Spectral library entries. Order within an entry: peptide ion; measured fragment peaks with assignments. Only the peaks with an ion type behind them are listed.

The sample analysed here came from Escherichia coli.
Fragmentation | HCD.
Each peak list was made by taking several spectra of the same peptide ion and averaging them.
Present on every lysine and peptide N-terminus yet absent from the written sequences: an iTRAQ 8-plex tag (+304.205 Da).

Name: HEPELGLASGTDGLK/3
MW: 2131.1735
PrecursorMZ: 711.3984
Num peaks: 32
102.056 9 imm. E
110.073 59 imm. H
159.078 9 internal AS
171.115 11 internal LG
199.110 10 internal EP-CO
221.640 9 b1^2
227.104 17 internal EP
286.163 16 b2^2
305.212 26 whole tag
334.688 18 b3^2
340.188 7 internal PEL
397.212 14 internal PELG
399.211 51 b4^2
414.277 12 a1
442.272 43 b1
451.319 78 y1
455.753 17 b5^2
484.264 100 b6^2
540.806 13 b7^2
543.321 9 a2
564.404 11 y2
571.316 73 b2
576.324 10 b8^2
621.427 30 y3
736.455 16 y4
797.410 13 b4
837.504 7 y5
894.527 14 y6
967.521 31 b6
981.556 14 y7
1052.603 11 y8
1080.605 10 b7
Posterior probability: 0.99

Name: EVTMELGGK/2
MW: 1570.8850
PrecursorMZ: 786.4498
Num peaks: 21
102.056 8 imm. E
104.054 6 imm. M
305.212 33 whole tag
406.261 10 a1
434.256 100 b1
451.319 40 y1
505.336 12 a2
508.344 12 y2
533.325 36 b2
565.363 28 y3
616.367 12 b3-H2O
634.377 18 b3
678.448 16 y4
765.416 13 b4
807.498 10 y5
894.458 30 b5
938.538 9 y6
1007.545 13 b6
1039.580 19 y7
1064.568 5 b7
1138.647 15 y8
Posterior probability: 0.99

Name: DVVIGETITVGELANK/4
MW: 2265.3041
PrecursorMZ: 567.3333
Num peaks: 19
102.055 35 imm. E
270.110 20 internal GET-H2O
286.141 9 internal VGE
288.120 14 internal GET
300.155 14 internal IGE
305.210 22 whole tag
420.238 94 b1
451.316 63 y1
519.308 84 b2
548.333 9 y2-NH3
565.363 47 y2
590.375 12 a3
618.376 100 b3
636.400 29 y3
731.461 20 b4
749.481 9 y4
918.527 8 y6-NH3
935.542 20 y6
1000.555 10 b7-H2O
Posterior probability: 0.99